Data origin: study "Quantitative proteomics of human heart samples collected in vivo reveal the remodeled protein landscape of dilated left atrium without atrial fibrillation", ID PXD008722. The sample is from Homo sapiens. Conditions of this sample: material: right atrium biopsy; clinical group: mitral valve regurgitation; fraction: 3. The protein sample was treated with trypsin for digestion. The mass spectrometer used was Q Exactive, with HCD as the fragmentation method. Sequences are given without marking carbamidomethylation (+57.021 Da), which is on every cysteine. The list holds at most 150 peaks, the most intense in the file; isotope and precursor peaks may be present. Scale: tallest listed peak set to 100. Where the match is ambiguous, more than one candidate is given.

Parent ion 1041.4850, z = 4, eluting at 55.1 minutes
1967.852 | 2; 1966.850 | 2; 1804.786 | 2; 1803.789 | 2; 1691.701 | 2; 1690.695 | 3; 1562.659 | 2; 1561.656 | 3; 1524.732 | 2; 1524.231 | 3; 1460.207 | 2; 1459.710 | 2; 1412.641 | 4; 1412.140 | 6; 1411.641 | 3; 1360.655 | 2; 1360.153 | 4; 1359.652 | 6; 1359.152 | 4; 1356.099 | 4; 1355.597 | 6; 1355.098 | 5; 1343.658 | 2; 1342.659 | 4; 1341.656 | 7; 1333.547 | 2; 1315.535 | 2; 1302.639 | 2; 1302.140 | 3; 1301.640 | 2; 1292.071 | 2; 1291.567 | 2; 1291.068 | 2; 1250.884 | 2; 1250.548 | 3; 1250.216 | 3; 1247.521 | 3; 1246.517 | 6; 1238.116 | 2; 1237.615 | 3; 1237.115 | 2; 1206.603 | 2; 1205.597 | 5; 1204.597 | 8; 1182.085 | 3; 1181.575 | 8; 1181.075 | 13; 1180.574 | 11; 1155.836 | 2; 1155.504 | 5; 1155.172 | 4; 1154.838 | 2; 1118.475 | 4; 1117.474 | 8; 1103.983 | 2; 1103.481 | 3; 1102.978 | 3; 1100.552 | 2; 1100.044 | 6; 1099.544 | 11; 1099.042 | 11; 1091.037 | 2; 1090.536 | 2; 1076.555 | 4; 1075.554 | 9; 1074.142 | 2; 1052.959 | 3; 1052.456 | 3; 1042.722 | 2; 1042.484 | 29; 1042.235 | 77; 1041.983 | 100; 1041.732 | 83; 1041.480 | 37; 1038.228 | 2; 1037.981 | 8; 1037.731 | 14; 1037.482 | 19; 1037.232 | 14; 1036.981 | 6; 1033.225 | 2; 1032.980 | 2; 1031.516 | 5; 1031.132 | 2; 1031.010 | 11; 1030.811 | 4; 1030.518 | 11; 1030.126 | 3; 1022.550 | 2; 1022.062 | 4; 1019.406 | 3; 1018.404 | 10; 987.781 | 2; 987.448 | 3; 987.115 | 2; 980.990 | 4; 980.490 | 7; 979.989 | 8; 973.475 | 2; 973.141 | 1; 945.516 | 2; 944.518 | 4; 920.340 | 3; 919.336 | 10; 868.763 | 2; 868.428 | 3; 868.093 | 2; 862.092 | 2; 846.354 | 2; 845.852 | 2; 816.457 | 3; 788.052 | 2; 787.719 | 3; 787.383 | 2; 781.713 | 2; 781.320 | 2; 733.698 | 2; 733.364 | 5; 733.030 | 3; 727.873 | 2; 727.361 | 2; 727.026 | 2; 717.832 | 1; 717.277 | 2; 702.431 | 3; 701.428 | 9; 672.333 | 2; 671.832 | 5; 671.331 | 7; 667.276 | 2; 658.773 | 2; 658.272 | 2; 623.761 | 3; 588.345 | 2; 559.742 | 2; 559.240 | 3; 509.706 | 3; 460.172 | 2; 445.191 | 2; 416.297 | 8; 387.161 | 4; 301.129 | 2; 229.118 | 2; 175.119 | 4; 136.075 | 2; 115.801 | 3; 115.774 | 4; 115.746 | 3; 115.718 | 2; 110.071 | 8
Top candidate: RDDSNESDVVESLDEIYHTGTFAQIHEMQDLGDKLR, probability 99%
PTMs: none
Molecular formula: C175H272N50O66S
Calculated mass: 4161.9185 Da
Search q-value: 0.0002
Protein: Lon protease homolog, mitochondrial (LONP1, P36776)
Residues: 170-205
Organism: Homo sapiens
Order not shown by the fragments: R1-D3, S4-E6, S7-D8, G20-A23, G32-D33, K34-L35
Interpreted peaks:
p++++ M+2	1041.98
p++++ M+1	1041.73
p++++ M+3	1042.24
p++++	1041.48
p-NH3++++ M+1	1037.48
p-NH3++++	1037.23
p-NH3++++ M+2	1037.73
y20++ M+1	1181.08
y19++ M+1	1099.54
y19++	1099.04
y20++	1180.57
y18++	1030.52
y18++ M+1	1031.01
b9	1018.40
b8	919.34
y6	701.43
y9	1075.55
H immonium	110.07
p-NH3++++ M+3	1037.98
b10	1117.47
y3	416.30
y20++ M+2	1181.58
y17++	979.99
y10	1204.60
y17++ M+1	980.49
y11++	671.33
y11	1341.66
b24++ M+1	1355.60
y19++ M+2	1100.04
p-H2O++++	1036.98
y23++ M+1	1359.65
b25++ M+1	1412.14
b11	1246.52
y18++ M+2	1031.52
b24++	1355.10
y10 M+1	1205.60
b30+++ M+2	1155.50
y19+++ M+1	733.36
y11++ M+1	671.83
y23++ M+2	1360.15
b30+++ M+1	1155.17
y9 M+1	1076.56
b25++ M+2	1412.64
y1	175.12
y11 M+1	1342.66
b24++ M+2	1356.10
y8	944.52
y23++	1359.15
b10 M+1	1118.48
y17++ M+2	980.99
b3	387.16
b10++	559.24
b18++	1052.46
b27+++	1030.13
b9++	509.71
b8 M+1	920.34
b9 M+1	1019.41
y7	816.46
b18++ M+1	1052.96
b25++	1411.64
b26+++ M+1	987.45
b19++ M+1	1103.48
y19+++	733.03
y20+++ M+1	787.72
b14	1561.66
y6 M+1	702.43
b11 M+1	1247.52
y21++ M+1	1237.62
b19++	1102.98
y20++ M+3	1182.09
b15	1690.70
y22+++ M+1	868.43
b11++	623.76
y22++ M+1	1302.14
y21++	1237.12
b12-H2O++	658.27
b23++ M+1	1291.57
b15++	845.85
b30+++	1154.84
b26+++ M+2	987.78
y5	588.35
b15++ M+1	846.35
b26+++	987.12
y19-NH3++	1090.54
b6	717.28
y22+++	868.09
int(ESLD)	445.19
y20+++ M+2	788.05
y19++ M+3	1100.55
b12	1333.55
y22++	1301.64
y20+++	787.38
b12-H2O	1315.54
b14 M+1	1562.66
b17	1966.85
b23++	1291.07
b8++	460.17
y23++ M+3	1360.66
y11++ M+2	672.33
b15 M+1	1691.70
b30+++ M+3	1155.84
b17 M+1	1967.85
b16	1803.79
y19+++ M+2	733.70
y12++	727.87
b12++	667.28
y22+++ M+2	868.76
y21++ M+2	1238.12
b19++ M+2	1103.98
y10 M+2	1206.60
b12-H2O++ M+1	658.77
y8 M+1	945.52
int(YH)	301.13
y25+++ M+1	973.48
y19-NH3++ M+1	1091.04
b23++ M+2	1292.07
b10++ M+1	559.74
y11 M+2	1343.66
b16 M+1	1804.79
int(VE)	229.12
Y immonium	136.08
y22++ M+2	1302.64
y25+++	973.14